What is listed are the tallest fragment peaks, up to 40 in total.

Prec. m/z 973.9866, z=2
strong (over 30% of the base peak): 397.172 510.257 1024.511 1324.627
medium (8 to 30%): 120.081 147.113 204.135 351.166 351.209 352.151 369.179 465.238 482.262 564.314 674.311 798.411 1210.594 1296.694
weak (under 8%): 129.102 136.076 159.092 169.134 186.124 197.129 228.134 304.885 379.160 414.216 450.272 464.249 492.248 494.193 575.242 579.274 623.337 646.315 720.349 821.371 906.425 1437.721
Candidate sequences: {"LN[-17.0265]GELINWPESFNVFGK": "35%"}
Neutral mass: 1945.959 Da
Matched peaks:
immonium F	120.081
y1-18	129.102
y1	147.113
immonium W	159.092
y2-18	186.124
y2	204.135
int IN	228.134
y3	351.209
a4	369.179
b4-18	379.160
b4	397.172
int INW	414.216
y4	450.272
a5	482.262
b5-18	492.248
b5	510.257
y5	564.314
b6	623.337
int PESFNV	674.311
b7-17	720.349
y7	798.411
b8-17	906.425
y9	1024.511
y10	1210.594
y11	1324.627
y12	1437.721

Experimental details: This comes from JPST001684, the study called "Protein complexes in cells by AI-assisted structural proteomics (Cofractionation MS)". Source species: Bacillus subtilis subsp. subtilis str. 168. The sample: strain: 168. Enzyme used for proteolysis: trypsin. What were the spectra measured on? Q Exactive.